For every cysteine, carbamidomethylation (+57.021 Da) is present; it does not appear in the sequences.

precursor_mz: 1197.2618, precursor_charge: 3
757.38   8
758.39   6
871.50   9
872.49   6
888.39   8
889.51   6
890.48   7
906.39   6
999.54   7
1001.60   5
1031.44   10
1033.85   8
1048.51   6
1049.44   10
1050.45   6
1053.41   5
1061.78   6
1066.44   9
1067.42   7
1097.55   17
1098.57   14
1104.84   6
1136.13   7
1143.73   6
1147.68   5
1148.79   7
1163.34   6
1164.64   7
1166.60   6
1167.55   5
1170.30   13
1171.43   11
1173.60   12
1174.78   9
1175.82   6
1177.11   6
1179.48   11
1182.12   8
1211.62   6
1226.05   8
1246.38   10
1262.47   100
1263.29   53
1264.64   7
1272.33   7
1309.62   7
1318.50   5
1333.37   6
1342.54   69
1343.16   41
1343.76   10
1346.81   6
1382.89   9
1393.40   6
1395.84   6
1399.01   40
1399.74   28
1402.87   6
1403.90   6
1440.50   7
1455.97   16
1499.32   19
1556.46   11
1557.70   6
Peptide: ETTFNSLLCPSGGEVSEELSLKLPPN[+0.9840]VVEESAR, probability 80%
Neutral mass: 3588.764 Da
Peak annotations:
1001.60	y9
1211.62	y11
999.54	y18++
1262.47	y24++
1342.54	y25++
1399.01	y26++
1455.97	y27++
1499.32	y28++
1556.46	y29++
906.39	b8
1066.44	b9
1246.38	b23++
1048.51	b9-H2O
1049.44	b9-NH3 or y19++
1067.42	b9 iso1

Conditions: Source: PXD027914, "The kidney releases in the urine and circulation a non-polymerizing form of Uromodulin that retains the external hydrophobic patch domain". The sample comes from Homo sapiens. Digestion enzyme: trypsin. Frag. method: CID. The fragment scans are low resolution (about ±0.5 m/z).